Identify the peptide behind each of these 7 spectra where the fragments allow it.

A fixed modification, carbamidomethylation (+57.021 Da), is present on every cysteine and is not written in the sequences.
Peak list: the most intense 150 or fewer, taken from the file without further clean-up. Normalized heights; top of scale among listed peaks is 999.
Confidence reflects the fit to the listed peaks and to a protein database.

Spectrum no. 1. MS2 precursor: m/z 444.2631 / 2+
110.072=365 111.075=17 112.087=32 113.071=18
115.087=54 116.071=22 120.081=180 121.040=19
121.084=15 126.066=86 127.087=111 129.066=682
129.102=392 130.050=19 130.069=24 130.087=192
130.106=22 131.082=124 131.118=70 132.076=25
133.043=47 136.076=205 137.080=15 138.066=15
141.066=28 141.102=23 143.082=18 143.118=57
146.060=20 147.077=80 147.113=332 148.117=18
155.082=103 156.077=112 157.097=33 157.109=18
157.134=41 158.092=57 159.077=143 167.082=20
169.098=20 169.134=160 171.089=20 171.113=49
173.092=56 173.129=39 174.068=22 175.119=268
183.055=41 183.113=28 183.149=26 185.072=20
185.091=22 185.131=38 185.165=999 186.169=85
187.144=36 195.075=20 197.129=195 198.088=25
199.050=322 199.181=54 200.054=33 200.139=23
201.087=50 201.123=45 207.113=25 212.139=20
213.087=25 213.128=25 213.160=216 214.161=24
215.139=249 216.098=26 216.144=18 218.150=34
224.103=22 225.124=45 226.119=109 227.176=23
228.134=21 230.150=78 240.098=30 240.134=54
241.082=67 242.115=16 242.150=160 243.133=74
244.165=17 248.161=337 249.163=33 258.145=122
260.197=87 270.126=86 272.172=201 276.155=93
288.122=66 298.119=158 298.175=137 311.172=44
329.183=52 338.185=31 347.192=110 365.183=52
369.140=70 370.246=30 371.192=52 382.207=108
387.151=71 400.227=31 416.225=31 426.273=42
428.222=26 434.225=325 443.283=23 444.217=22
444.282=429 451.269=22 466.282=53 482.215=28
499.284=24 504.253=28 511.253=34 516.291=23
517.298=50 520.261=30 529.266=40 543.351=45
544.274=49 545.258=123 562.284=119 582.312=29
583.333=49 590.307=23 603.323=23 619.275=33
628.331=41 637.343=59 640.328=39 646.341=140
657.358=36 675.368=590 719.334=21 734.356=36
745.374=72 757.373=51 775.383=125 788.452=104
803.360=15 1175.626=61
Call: VILQSAEK, 0.99
Ion assignments:
* 147.113 = y1
* 276.155 = y2
* 347.192 = y3
* 434.225 = y4
* 562.284 = y5
* 675.368 = y6
* 338.185 = y6^2
* 788.452 = y7
* 213.160 = b2
* 129.102 = y1-H2O
* 130.087 = y1-NH3
* 258.145 = y2-H2O
* 329.183 = y3-H2O
* 544.274 = y5-H2O
* 545.258 = y5-NH3
* 657.358 = y6-H2O
* 185.165 = a2
* 148.117 = y1 iso1
* 186.169 = a2 iso1
* 214.161 = b2 iso1

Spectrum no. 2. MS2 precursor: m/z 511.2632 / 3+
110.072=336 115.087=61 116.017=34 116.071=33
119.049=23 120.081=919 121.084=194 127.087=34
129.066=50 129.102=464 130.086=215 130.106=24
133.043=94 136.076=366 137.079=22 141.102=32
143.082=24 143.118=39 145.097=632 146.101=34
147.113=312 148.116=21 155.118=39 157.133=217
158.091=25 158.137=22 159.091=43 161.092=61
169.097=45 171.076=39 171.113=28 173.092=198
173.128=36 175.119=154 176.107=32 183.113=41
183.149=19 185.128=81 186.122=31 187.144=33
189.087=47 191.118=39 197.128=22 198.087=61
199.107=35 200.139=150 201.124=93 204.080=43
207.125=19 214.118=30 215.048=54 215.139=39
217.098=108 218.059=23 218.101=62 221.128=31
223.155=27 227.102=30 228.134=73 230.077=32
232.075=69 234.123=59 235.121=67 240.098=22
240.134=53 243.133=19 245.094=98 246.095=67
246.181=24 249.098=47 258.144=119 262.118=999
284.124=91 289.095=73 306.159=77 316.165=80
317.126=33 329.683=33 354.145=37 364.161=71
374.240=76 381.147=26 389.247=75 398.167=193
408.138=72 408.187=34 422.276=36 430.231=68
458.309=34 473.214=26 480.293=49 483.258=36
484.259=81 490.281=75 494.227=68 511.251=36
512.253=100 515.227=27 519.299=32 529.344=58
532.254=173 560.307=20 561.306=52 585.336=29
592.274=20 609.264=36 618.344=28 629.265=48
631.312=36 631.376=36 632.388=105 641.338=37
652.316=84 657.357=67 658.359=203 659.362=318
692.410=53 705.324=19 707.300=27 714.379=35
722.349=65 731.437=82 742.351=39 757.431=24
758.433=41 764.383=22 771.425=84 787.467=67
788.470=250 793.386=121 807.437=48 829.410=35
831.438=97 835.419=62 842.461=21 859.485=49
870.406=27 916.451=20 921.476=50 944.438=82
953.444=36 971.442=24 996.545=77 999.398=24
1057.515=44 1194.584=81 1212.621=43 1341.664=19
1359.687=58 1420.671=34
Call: TAFTDHQLQTLEK, 0.98
Ion assignments:
* 147.113 = y1
* 490.281 = y4
* 618.344 = y5
* 731.437 = y6
* 859.485 = y7
* 996.545 = y8
* 1212.621 = y10
* 1359.687 = y11
* 173.092 = b2
* 129.102 = y1-H2O
* 130.086 = y1-NH3
* 258.144 = y2-H2O
* 842.461 = y7-NH3
* 1341.664 = y11-H2O
* 145.097 = a2
* 110.072 = imm. H
* 120.081 = imm. F
* 121.084 = imm. F iso1
* 130.106 = y1-H2O iso1
* 146.101 = a2 iso1
* 148.116 = y1 iso1

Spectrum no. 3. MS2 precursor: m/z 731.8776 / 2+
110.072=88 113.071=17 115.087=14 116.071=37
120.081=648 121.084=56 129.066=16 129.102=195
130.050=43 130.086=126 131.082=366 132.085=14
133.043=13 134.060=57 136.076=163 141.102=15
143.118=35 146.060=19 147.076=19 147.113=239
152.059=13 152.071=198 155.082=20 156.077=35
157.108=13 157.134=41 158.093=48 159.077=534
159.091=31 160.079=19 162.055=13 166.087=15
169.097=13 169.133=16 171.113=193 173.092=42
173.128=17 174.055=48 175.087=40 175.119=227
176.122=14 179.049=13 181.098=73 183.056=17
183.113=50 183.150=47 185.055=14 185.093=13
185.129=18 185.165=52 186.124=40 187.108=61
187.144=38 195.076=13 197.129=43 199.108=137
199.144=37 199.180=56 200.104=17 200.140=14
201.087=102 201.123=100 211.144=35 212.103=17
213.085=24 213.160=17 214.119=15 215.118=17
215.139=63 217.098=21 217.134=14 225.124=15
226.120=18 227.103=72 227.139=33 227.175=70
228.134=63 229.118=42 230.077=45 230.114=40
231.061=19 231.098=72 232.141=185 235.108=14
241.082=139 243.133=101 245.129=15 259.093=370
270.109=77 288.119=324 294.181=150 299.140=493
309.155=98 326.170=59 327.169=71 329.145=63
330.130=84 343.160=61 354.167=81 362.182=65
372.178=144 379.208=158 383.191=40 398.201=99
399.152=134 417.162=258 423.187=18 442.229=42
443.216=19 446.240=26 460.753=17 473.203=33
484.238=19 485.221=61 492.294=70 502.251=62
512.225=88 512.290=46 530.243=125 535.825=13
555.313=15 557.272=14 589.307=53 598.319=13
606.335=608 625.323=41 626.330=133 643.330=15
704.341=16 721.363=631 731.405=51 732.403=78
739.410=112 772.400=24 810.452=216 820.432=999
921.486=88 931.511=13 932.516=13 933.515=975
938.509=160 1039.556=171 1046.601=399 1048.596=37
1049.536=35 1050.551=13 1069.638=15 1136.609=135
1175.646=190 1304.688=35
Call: unknown

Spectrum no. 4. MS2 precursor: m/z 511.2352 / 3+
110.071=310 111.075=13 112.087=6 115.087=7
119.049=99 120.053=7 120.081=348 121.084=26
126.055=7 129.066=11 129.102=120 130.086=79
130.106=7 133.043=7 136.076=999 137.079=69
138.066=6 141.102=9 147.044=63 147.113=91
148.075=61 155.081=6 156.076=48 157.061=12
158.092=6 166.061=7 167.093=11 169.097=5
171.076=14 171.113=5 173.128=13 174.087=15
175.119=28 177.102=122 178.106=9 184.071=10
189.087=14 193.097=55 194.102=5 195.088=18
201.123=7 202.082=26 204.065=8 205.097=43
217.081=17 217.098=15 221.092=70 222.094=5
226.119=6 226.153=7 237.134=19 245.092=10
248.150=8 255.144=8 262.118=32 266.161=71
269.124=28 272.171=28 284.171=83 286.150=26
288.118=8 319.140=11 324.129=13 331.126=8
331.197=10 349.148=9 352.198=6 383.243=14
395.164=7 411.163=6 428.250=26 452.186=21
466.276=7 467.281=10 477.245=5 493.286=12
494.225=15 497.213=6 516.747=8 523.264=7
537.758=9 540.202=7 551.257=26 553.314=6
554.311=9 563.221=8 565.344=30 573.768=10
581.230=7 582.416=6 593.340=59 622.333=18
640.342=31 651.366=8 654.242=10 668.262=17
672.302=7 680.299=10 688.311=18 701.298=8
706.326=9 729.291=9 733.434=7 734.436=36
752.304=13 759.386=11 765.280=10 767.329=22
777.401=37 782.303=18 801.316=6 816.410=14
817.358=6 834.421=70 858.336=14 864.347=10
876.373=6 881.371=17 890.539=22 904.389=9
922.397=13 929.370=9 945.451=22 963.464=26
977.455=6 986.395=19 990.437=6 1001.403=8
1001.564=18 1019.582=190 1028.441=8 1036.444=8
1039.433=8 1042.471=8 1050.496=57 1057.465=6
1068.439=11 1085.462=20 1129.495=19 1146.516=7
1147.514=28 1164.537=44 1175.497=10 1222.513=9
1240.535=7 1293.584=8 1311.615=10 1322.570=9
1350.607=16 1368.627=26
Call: YGFNSEGHEQVHK, 0.99
Ion assignments:
* 147.113 = y1
* 284.171 = y2
* 383.243 = y3
* 640.342 = y5
* 777.401 = y6
* 834.421 = y7
* 963.464 = y8
* 1050.496 = y9
* 1164.537 = y10
* 1311.615 = y11
* 1368.627 = y12
* 221.092 = b2
* 129.102 = y1-H2O
* 130.086 = y1-NH3
* 266.161 = y2-H2O
* 493.286 = y4-H2O
* 622.333 = y5-H2O
* 759.386 = y6-H2O
* 816.410 = y7-H2O
* 945.451 = y8-H2O
* 516.747 = y9-H2O^2
* 1147.514 = y10-NH3
* 573.768 = y10-H2O^2
* 1293.584 = y11-H2O
* 1350.607 = y12-H2O
* 193.097 = a2
* 167.093 = internal GH-CO
* 174.087 = internal NS-CO
* 177.102 = internal GF-CO
* 184.071 = internal NS-H2O
* 189.087 = internal SE-CO
* 195.088 = internal GH
* 202.082 = internal NS
* 205.097 = internal GF
* 217.081 = internal SE
* 237.134 = internal VH
* 262.118 = internal FN
* 319.140 = internal GFN
* 324.129 = internal EGH
* 331.126 = internal NSE
* 349.148 = internal FNS
* 395.164 = internal HEQ
* 411.163 = internal SEGH
* 452.186 = internal GHEQ
* 110.071 = imm. H
* 120.081 = imm. F
* 136.076 = imm. Y
* 111.075 = imm. H iso1
* 121.084 = imm. F iso1
* 130.106 = y1-H2O iso1
* 137.079 = imm. Y iso1
* 178.106 = internal GF-CO iso1
* 194.102 = a2 iso1
* 222.094 = b2 iso1

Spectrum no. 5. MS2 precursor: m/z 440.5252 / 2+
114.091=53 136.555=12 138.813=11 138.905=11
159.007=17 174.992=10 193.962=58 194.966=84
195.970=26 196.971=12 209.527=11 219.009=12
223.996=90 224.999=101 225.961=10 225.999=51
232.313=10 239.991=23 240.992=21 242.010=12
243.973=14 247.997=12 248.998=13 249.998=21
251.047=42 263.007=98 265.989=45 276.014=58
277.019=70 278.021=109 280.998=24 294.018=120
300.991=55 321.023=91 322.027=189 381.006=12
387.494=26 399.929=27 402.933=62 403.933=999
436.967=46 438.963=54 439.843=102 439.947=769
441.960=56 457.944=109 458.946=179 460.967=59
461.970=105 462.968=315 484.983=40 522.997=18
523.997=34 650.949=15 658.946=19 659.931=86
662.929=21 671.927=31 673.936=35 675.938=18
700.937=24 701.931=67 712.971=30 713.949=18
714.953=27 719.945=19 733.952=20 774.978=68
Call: none found

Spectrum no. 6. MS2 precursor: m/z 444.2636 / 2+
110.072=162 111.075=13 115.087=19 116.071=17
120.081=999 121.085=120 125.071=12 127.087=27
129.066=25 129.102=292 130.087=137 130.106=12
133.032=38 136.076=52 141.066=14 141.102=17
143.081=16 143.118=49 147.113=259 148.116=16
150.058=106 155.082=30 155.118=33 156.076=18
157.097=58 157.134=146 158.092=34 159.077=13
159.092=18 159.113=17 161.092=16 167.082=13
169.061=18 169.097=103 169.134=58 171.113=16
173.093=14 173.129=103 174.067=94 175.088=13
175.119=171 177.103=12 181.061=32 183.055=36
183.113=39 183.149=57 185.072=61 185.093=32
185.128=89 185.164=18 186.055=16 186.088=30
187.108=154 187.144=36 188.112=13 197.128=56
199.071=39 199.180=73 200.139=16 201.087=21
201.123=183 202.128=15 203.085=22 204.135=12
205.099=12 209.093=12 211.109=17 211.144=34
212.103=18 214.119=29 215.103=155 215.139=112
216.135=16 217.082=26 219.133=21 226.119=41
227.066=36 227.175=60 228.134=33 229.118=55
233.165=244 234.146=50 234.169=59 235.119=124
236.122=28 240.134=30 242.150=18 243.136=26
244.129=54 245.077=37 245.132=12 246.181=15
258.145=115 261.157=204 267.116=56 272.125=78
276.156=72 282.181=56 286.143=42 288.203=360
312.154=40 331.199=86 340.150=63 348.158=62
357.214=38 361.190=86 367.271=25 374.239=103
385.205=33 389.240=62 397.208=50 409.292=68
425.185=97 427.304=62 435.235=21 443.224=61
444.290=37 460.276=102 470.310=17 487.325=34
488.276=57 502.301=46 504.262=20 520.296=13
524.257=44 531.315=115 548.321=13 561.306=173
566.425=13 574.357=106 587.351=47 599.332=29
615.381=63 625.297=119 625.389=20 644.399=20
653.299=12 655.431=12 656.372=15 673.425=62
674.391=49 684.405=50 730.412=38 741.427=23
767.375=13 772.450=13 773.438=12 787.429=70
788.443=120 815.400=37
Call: VDVSLLNK, 0.98
Ion assignments:
* 147.113 = y1
* 261.157 = y2
* 374.239 = y3
* 487.325 = y4
* 574.357 = y5
* 673.425 = y6
* 215.103 = b2
* 129.102 = y1-H2O
* 130.087 = y1-NH3
* 244.129 = y2-NH3
* 357.214 = y3-NH3
* 187.108 = a2
* 130.106 = y1-H2O iso1
* 148.116 = y1 iso1
* 188.112 = a2 iso1
* 245.132 = y2-NH3 iso1

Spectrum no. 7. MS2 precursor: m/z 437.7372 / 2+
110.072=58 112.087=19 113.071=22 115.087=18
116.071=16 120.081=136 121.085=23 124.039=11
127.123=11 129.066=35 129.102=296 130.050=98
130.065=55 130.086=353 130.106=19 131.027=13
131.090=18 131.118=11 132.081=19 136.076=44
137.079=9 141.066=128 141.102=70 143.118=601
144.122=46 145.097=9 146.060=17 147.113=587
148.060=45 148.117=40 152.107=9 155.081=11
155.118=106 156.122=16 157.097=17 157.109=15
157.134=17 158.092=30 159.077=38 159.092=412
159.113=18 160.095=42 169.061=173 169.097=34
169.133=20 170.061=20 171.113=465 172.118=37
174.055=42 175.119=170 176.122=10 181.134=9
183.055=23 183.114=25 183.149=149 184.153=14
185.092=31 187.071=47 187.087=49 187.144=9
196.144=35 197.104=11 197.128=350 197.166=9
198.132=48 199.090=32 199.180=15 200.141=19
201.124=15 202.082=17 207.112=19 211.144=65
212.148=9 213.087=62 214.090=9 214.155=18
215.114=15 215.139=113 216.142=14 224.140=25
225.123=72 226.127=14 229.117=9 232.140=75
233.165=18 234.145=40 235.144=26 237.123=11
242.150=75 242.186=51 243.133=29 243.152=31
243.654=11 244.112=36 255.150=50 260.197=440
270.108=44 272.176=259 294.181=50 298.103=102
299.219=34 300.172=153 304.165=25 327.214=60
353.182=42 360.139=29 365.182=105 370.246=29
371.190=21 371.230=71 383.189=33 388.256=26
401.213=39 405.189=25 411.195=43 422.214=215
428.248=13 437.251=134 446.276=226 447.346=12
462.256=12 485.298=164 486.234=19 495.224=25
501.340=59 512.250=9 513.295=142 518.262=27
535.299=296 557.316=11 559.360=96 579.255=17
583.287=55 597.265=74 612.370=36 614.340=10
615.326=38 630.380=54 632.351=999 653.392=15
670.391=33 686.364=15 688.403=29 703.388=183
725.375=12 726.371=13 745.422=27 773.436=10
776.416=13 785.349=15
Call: EGELWIK, 0.98
Ion assignments:
* 147.113 = y1
* 260.197 = y2
* 446.276 = y3
* 559.360 = y4
* 688.403 = y5
* 745.422 = y6
* 187.071 = b2
* 129.102 = y1-H2O
* 130.086 = y1-NH3
* 242.186 = y2-H2O
* 670.391 = y5-H2O
* 169.061 = b2-H2O
* 298.103 = b3-H2O
* 597.265 = b5-H2O
* 159.077 = a2
* 486.234 = internal GELW
* 159.092 = imm. W
* 131.090 = y1-NH3 iso1
* 148.117 = y1 iso1
* 160.095 = imm. W iso1

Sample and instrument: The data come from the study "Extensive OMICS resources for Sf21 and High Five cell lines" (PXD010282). The study covers Spodoptera frugiperda and Trichoplusia ni. Digested with trypsin. Note that fragments of known charge are reported as if singly charged.